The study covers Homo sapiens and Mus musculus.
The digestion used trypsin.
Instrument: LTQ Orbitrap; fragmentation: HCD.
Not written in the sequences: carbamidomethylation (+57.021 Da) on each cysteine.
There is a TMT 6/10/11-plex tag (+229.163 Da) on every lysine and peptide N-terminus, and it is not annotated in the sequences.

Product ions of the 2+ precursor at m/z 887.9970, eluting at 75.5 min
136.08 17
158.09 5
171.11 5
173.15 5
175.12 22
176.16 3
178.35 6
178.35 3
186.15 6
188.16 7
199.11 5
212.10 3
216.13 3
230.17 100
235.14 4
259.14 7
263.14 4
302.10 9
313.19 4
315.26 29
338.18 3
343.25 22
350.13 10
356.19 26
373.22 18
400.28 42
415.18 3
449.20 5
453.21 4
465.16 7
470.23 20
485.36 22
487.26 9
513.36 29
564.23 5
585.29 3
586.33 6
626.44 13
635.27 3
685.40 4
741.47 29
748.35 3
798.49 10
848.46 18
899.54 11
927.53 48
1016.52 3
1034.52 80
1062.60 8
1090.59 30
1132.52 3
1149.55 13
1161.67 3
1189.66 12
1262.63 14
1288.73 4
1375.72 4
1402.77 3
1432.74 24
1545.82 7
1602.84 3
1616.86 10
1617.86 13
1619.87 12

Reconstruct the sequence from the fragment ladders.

Taking the precursor at m/z 887.9970 with its charge of 2+, we get a neutral mass of 1773.979 Da.

Reading from the C-terminal end, the y series starts at water plus a proton (19.018):
y1 175.12: +156.10 = R
y3 373.22: +198.10 = tentatively P + T, order unknown
y4 487.26: +114.04 = N
y5 586.33: +99.07 = V
y6 685.40: +99.07 = V
y7 848.46: +163.06 = Y
y ion 1034.52: +186.06 = tentatively W, or A + D, or E + G, order unknown
y ion 1149.55: +115.03 = D
y ion 1262.63: +113.08 = L/I
y ion 1375.72: +113.09 = L/I
y ion 1432.74: +57.02 = G
The gap from the last y ion to the whole peptide (MH+) is 342.25, which corresponds to L/I with the terminal +229.16

Series: b; read from: N-terminus; start: a proton (1.007):
b1 343.25: +342.24 = L/I with the terminal +229.16
b2 400.28: +57.03 = G
b3 513.36: +113.08 = L/I
b4 626.44: +113.08 = L/I
b5 741.47: +115.03 = D
b6 798.49: +57.02 = G
b7 927.53: +129.04 = E
b8 1090.59: +163.06 = Y
b9 1189.66: +99.07 = V
b10 1288.73: +99.07 = V
b11 1402.77: +114.04 = N
What is left from the last b ion to MH+ less water: 354.21 = an unresolved gap

So far the sequence reads LGLLDGEYVVN<gap 198.10>R, with masses in place of the unread parts. L = Leu or Ile.

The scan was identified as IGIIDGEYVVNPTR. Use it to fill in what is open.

PT accounts for the 198.10 gap (calc. 198.100).
Calculated mass 1773.983 Da; observed 1773.979 Da.

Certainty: 99%
Interpreted peaks: immonium Y (136.08), y_1-NH3 (158.09), int(GI) (171.11), y_1 (175.12), int(PT) (199.11), int(NP) (212.10), tag ion (230.17), int(YV-CO) (235.14), y_2-NH3 (259.14), int(YV) (263.14), int(DGE) (302.10), int(VVN) (313.19), a_1 (315.26), b_1 (343.25), int(GEY) (350.13), y_3-NH3 (356.19), y_3 (373.22), b_2 (400.28), int(IDGE) (415.18), int(GEYV) (449.20), int(DGEY) (465.16), y_4-NH3 (470.23), a_3 (485.36), y_4 (487.26), b_3 (513.36), y_5 (586.33), b_4 (626.44), y_6 (685.40), b_5 (741.47), b_6 (798.49), y_7 (848.46), a_7 (899.54), b_7 (927.53), y_9-H2O (1016.52), y_9 (1034.52), a_8 (1062.60), b_8 (1090.59), y_10-NH3 (1132.52), y_10 (1149.55), a_9 (1161.67), b_9 (1189.66), y_11 (1262.63), b_10 (1288.73), y_12 (1375.72), b_11 (1402.77), y_13 (1432.74)